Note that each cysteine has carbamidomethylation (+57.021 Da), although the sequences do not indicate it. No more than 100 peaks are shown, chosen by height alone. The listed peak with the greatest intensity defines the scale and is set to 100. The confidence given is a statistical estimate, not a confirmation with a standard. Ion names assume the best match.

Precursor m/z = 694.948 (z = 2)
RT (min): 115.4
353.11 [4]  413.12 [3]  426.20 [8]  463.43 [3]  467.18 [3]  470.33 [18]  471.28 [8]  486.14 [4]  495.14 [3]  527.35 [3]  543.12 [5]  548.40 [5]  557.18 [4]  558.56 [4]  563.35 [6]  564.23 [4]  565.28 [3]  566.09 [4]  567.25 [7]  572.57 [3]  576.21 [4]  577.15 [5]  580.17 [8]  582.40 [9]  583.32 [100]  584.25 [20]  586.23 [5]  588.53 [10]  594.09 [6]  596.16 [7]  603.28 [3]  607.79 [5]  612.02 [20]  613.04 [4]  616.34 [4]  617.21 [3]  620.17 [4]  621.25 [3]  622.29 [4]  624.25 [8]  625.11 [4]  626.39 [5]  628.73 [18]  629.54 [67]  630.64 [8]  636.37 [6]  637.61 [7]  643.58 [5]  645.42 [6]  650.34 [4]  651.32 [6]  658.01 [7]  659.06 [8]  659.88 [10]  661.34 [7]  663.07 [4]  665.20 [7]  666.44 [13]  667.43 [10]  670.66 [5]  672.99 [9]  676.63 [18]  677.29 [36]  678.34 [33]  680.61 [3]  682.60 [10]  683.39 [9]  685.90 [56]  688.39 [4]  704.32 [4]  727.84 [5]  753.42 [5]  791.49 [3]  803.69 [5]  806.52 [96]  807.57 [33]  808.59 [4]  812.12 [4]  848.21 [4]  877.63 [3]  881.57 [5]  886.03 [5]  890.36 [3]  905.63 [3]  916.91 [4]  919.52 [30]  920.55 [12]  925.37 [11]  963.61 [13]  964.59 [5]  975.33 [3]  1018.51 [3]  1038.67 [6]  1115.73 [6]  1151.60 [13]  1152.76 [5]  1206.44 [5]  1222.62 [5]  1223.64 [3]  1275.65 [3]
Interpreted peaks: 470.33 = y5, 583.32 = y6 +L, 682.60 = y7 +V, 753.42 = y8 +A, 963.61 = y10 +PI, 426.20 = b4, 636.37 = b6 +PI, 806.52 = b8 +AV, 919.52 = b9 +L, 1115.73 = b11 +PV, 685.90 = p-18^2, 584.25 = y6 13C, 807.57 = b8 13C, 920.55 = b9 13C, 964.59 = y10 13C
Rank 1: ALQLPIAVLPVAAL (tentative, 55%)
Precursor neutral mass: 1387.881 Da

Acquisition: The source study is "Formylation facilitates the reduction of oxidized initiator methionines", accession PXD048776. Origin (species): Escherichia coli. Conditions of this sample: method: C18 nanoLC, Orbitrap Fusion Lumos, positive mode, DDA CID. The protein sample was treated with trypsin for digestion. Precursors were fragmented using CID. The fragment scans are low resolution (about ±0.5 m/z).